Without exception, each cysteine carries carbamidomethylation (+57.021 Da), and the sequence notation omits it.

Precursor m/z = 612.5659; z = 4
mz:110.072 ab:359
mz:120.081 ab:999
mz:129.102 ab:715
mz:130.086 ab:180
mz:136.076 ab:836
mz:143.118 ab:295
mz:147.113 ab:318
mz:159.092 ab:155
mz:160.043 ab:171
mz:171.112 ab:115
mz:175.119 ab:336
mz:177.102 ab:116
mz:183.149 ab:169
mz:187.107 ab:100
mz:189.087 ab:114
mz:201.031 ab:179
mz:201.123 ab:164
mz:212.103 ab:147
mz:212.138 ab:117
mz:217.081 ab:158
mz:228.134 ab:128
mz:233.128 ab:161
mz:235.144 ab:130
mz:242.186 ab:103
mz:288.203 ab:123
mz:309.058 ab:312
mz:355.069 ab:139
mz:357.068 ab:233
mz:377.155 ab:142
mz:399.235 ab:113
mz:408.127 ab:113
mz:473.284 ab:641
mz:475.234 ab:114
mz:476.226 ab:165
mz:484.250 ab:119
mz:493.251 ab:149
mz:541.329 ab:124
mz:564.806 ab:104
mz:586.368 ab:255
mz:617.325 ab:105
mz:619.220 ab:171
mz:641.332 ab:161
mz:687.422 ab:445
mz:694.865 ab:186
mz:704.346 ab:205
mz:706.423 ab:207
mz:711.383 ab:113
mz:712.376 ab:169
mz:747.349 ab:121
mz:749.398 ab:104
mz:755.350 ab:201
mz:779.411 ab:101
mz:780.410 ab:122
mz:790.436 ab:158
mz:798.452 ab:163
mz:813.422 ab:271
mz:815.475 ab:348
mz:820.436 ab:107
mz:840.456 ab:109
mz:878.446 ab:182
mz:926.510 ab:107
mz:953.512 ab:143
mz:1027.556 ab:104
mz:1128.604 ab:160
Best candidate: QHQVPGGLQNPYTTLTAHDLTR
Confidence in the match: 0.90
Alternative assignments: none found
Modified residues: none; Formula: C106H167N33O34; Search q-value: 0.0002; Protein match: Alpha-actinin, sarcomeric (GEV33_004928, A0A8J6LF96); Location: 1527-1548
Labelled peaks: 110.072 = immonium H | 136.076 = immonium Y | 175.119 = y(1) | 212.103 = PGG internal | 228.134 = GGL internal | 377.155 = b(3)-NH3 | 476.226 = b(4)-NH3 | 493.251 = b(4) | 564.806 = y(10)(2+) | 641.332 = y(5) | 694.865 = y(12)(2+) | 704.346 = b(7) | 712.376 = y(6) | 813.422 = y(7) | 926.510 = y(8) | 1027.556 = y(9) | 1128.604 = y(10)

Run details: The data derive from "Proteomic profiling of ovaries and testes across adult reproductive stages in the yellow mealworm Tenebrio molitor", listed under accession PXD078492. Sample species: Tenebrio molitor. Experimental condition: material: ovary; time: 1 days post-eclosion. The peptides come from proteins digested with trypsin. Spectra from Q Exactive HF, fragmentation method HCD.